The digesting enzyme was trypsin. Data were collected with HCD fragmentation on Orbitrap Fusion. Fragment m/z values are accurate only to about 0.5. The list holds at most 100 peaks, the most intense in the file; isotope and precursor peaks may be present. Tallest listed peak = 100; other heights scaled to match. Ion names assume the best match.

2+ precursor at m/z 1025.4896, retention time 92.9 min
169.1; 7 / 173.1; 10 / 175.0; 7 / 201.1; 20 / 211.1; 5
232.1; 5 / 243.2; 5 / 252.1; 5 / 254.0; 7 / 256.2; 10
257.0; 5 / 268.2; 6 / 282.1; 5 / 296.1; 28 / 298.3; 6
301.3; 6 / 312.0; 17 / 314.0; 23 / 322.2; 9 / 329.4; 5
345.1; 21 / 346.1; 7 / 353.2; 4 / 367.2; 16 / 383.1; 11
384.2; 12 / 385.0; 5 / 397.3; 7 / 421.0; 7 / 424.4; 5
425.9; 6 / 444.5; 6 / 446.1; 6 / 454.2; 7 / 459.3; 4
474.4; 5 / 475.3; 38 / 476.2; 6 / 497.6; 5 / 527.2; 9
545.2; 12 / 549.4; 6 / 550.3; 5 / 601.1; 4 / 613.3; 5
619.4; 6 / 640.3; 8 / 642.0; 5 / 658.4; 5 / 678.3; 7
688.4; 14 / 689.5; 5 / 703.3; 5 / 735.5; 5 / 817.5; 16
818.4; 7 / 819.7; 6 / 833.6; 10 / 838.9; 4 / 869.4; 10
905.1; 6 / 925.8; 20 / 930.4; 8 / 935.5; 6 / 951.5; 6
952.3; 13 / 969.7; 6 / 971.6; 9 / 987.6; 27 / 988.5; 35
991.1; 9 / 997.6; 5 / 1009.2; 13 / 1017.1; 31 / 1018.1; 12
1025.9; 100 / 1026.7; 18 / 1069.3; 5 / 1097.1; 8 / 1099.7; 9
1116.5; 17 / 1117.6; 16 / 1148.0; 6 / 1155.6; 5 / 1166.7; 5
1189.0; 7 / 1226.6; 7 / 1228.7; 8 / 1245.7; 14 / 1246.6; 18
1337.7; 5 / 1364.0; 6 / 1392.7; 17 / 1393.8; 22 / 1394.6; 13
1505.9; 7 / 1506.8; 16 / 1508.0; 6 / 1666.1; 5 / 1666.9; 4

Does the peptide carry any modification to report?
Yes, report carbamidomethylation on C5.

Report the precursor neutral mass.
It is 2048.965 Da, since (m/z − 1.00728) × 2 gives that value.

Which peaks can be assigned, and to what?
175.0 is y1 | 475.3 is y3 | 688.4 is y5 | 817.5 is y6 | 930.4 is y7 | 987.6 is y8 | 1116.5 is y9 | 1245.7 is y10 | 1392.7 is y11 | 1505.9 is y12 | 833.6 is y13(2+) | 925.8 is y15(2+) | 201.1 is b2 | 545.2 is b5 | 658.4 is b6 | 367.2 is b4-H2O | 527.2 is b5-H2O | 640.3 is b6-H2O | 173.1 is a2 | 476.2 is y3 13C | 689.5 is y5 13C | 818.4 is y6 13C

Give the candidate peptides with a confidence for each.
1) EALAC[Carbamidomethyl]LFEEGLENVYHR (99%)

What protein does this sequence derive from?
Serine--glyoxylate aminotransferase (KEC54_10185, A0AAX3WMZ9), residues 265 to 281; it is shared, with other genes numbering 1.